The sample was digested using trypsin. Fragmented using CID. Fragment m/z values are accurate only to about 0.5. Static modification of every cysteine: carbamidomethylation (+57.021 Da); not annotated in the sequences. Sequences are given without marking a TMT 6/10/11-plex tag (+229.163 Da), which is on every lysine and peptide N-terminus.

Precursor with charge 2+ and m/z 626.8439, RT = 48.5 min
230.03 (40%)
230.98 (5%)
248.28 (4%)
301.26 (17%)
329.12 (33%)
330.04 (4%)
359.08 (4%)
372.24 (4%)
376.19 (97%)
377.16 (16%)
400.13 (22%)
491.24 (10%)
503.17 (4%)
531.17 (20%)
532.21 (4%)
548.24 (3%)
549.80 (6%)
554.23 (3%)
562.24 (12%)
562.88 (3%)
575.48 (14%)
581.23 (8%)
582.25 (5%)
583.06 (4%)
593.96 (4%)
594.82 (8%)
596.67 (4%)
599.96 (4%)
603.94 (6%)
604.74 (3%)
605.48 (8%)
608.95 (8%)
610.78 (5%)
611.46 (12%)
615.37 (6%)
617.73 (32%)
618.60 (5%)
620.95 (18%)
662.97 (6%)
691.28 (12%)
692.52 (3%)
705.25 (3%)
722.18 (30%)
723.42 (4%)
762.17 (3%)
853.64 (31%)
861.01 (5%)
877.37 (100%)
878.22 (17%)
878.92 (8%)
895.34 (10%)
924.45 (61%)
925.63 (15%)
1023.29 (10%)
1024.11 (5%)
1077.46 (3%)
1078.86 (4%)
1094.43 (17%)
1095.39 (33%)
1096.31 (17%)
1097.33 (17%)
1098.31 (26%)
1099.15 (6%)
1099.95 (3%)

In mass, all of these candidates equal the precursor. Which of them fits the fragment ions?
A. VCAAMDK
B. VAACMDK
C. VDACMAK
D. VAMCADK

D (VAMCADK). b and y ions matched: 6 for A, 8 for B, 4 for C and 12 for D.

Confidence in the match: 99%
Fragment ions:
- a1, 301.26
- b1, 329.12
- y1-NH3, 359.08
- a2, 372.24
- y1, 376.19
- y1 isotope, 377.16
- b2, 400.13
- y2, 491.24
- a3, 503.17
- b3, 531.17
- b3 isotope, 532.21
- y3, 562.24
- precursor-H2O++, 617.73
- b4, 691.28
- y4-NH3, 705.25
- y4, 722.18
- b5, 762.17
- b6, 877.37
- b6 isotope, 878.22
- y6, 924.45
- y6 isotope, 925.63